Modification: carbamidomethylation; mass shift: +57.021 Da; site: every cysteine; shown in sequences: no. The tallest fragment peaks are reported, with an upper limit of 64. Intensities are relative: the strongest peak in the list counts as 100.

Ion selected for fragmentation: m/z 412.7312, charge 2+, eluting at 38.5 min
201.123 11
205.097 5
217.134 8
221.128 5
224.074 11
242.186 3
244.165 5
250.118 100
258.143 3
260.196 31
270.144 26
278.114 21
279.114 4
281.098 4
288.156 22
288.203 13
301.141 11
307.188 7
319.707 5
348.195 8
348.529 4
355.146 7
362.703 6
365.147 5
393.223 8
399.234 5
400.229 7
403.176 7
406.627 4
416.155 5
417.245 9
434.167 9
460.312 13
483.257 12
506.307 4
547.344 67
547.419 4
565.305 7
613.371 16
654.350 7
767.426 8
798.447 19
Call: YNSSLIK
Confidence in the match: 70%
Could also be: something unlisted 30%
Measured neutral mass: 823.448 Da
Ions assigned: 201.123 internal-SL, 242.186 y2-H2O, 250.118 a2, 260.196 y2, 270.144 internal-SSL-H2O, 278.114 b2, 288.156 internal-SSL, 365.147 b3, 434.167 b4-H2O, 460.312 y4, 547.344 y5

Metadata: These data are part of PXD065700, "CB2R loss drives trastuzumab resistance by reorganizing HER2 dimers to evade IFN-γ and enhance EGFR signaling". This one is from Homo sapiens. Sample details: strain: HEK293T; material: cells; genotype: wild type. Proteolytic enzyme: trypsin. For these measurements the instrument was Q Exactive and fragmentation was done by HCD.